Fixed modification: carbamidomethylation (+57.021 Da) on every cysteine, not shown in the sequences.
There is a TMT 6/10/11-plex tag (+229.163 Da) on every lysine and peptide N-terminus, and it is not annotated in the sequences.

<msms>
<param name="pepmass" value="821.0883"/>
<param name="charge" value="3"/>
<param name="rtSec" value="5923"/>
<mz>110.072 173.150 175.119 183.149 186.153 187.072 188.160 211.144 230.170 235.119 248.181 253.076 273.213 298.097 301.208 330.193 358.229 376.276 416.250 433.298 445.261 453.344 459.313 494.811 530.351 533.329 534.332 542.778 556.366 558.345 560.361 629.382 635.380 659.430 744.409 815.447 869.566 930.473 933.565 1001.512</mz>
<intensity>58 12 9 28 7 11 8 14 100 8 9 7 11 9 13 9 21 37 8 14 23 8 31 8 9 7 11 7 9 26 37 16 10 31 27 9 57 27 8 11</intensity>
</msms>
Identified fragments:
m/z 376.276: y1 +K
m/z 933.565: y6
m/z 301.208: b1 +A
m/z 358.229: b2 +G
m/z 445.261: b3 +S
m/z 558.345: b4 +I
m/z 629.382: b5 +A
m/z 744.409: b6 +D
m/z 815.447: b7 +A
m/z 930.473: b8 +D
m/z 1001.512: b9 +A
m/z 459.313: y2-CH4SO
m/z 560.361: y3-CH4SO
m/z 659.430: y4-CH4SO
m/z 869.566: y6-CH4SO
m/z 273.213: a1
m/z 530.351: a4
m/z 110.072: imm. H
m/z 230.170: whole tag
Proposed peptides:
- AGSIADADATECHPIVTM[+15.9949]K - 0.99
PTMs: oxidation on M18; Calculated mass: 2460.2394 Da; Measured neutral mass: 2460.243 Da; Order not fixed by the main ion series: T10-H13, P14-M18

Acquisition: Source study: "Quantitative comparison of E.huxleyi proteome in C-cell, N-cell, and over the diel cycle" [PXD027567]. Biological source: Emiliania huxleyi. For digestion, trypsin was used. Acquisition: HCD on Q Exactive HF.